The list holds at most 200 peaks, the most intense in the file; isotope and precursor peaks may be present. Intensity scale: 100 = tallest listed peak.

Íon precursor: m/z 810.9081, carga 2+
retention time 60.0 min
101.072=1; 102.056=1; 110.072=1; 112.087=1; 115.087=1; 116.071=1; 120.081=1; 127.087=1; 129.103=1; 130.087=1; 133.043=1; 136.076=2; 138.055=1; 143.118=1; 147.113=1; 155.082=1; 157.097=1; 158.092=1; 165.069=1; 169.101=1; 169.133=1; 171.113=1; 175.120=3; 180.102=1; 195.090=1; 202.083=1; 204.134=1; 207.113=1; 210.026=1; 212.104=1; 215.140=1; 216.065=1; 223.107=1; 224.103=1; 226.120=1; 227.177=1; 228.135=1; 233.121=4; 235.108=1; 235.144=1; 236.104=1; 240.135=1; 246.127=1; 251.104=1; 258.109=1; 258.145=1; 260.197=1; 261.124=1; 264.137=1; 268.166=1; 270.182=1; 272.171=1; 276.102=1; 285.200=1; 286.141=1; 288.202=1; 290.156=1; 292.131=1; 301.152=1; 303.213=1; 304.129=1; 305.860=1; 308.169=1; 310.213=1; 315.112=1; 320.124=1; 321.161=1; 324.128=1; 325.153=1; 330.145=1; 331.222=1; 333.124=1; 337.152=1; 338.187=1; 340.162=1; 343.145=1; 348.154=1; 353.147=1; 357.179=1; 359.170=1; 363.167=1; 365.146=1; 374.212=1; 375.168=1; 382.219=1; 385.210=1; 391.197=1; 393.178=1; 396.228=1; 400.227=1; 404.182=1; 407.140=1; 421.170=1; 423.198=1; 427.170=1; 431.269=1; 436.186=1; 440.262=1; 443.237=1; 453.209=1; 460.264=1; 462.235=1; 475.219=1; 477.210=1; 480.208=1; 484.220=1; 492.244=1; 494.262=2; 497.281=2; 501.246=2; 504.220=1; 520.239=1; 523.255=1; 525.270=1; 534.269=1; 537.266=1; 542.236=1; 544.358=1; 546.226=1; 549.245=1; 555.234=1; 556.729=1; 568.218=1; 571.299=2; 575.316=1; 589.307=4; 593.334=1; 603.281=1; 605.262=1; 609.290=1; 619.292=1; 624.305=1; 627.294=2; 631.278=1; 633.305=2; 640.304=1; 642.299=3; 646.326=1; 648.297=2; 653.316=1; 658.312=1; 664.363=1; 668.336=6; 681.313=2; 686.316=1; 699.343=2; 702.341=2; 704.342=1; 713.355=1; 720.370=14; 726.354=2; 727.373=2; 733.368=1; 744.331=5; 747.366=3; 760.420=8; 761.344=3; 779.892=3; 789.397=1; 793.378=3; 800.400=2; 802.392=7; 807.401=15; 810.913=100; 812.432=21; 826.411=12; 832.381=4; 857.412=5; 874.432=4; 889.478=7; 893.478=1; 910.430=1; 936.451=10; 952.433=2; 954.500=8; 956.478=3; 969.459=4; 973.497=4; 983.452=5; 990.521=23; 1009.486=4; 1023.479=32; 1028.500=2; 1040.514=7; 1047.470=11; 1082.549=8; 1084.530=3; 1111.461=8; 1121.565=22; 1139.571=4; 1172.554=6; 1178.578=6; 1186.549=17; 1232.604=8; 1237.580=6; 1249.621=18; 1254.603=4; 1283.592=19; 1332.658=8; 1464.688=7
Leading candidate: VGEAYQVLGDEERR
Posterior probability: 0.99
Other contenders: none found
Formula: C68H109N21O25 | Mass error: +7.0 ppm | Bond coverage: 12 of 13 | Order not fixed by the main ion series: V1-G2
Explained peaks: Q immonium at 101.072 | E immonium at 102.056 | R-NH3 immonium at 112.087 | a2 at 129.103 | Y immonium at 136.076 | b2 at 157.097 | y1-NH3 at 158.092 | y1 at 175.120 | a3 at 258.145 | b3 at 286.141 | y2 at 331.222 | b4 at 357.179 | y3-NH3 at 443.237 | y3 at 460.264 | a5 at 492.244 | b5 at 520.239 | y4-H2O at 571.299 | y4 at 589.307 | y10-NH3++ at 624.305 | b6-NH3 at 631.278 | b6 at 648.297 | y11++ at 668.336 | y5-H2O at 686.316 | y5 at 704.342 | y6-NH3 at 744.331 | b7 at 747.366 | y6 at 761.344 | precursor-NH3++ at 802.392 | y7-NH3 at 857.412 | y7 at 874.432 | y8-NH3 at 956.478 | y8 at 973.497 | y9-NH3 at 1084.530 | y12 at 1464.688
Likely interfering peptide: YSSPYSESPGIYDR [z=2] - b2 at 251.104 | y3 at 453.209 | y6 at 720.370 | y7 at 807.401 | y9 at 1023.479 | y11 at 1283.592

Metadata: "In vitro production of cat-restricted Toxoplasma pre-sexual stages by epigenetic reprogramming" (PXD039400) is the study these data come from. Species in the dataset: Homo sapiens and Toxoplasma gondii RH. Recorded for this sample: strain: RH AP2XII-1 mAID / AP2XI-2 mAID; material: infected human foreskin fibroblast cells; genotype: AP2XII-1 and AP2XI-2 conditional double knockdown (auxin-inducible degron); treatment: indole-3-acetic acid (AP2 depletion); time: 48 h; medium: DMEM with 10% fetal bovine serum. The peptides come from proteins digested with trypsin. What were the spectra measured on? Q Exactive HF.